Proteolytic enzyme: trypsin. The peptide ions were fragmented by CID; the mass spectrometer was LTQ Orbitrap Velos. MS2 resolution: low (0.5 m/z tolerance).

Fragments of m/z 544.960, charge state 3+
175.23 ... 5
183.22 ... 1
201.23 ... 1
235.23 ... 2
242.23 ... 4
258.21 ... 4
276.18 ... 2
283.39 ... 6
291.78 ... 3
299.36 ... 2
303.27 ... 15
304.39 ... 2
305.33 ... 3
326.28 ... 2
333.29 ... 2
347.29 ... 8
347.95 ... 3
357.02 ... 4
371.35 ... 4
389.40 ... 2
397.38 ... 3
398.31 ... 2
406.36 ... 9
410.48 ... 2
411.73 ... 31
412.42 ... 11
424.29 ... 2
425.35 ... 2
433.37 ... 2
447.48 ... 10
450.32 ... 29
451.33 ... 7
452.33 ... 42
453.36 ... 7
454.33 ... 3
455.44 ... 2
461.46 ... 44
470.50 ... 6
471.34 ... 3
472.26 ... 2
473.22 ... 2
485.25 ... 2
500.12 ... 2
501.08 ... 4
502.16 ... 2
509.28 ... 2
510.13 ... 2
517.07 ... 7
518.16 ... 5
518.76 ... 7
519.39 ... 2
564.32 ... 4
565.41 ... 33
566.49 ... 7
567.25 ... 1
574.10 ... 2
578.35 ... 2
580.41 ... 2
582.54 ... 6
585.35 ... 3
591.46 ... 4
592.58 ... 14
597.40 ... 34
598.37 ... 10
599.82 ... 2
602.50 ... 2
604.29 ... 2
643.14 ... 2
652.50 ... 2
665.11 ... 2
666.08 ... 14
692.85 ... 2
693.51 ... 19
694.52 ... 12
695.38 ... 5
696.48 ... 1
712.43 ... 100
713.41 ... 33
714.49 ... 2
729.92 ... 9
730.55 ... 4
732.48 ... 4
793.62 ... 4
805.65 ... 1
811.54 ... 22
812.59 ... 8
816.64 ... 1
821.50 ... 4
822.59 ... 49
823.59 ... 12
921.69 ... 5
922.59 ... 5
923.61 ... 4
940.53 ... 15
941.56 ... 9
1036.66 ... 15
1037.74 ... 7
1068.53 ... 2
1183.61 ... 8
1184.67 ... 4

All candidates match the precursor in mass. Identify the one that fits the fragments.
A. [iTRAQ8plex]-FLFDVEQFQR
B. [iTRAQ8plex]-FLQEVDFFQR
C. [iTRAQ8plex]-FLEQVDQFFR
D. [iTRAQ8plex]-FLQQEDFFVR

Select B ([iTRAQ8plex]-FLQEVDFFQR).

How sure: firm, 99%
Matched peaks: y1 = 175.23; y2 = 303.27; y3 = 450.32; y4 = 597.40; y5 = 712.43; y6 = 811.54; y6^2+ = 406.36; y7 = 940.53; y9^2+ = 591.46; b1 = 452.33; b2 = 565.41; b3 = 693.51; b4 = 822.59; b4^2+ = 411.73; b5 = 921.69; b5^2+ = 461.46; b6 = 1036.66; b7 = 1183.61; b7^2+ = 592.58; b8^2+ = 666.08; b9^2+ = 729.92; a1 = 424.29; y3 13C = 451.33; b1 13C = 453.36; b2 13C = 566.49; y4 13C = 598.37; y5 13C = 713.41; y6 13C = 812.59; b4 13C = 823.59; y7 13C = 941.56; b6 13C = 1037.74; b7 13C = 1184.67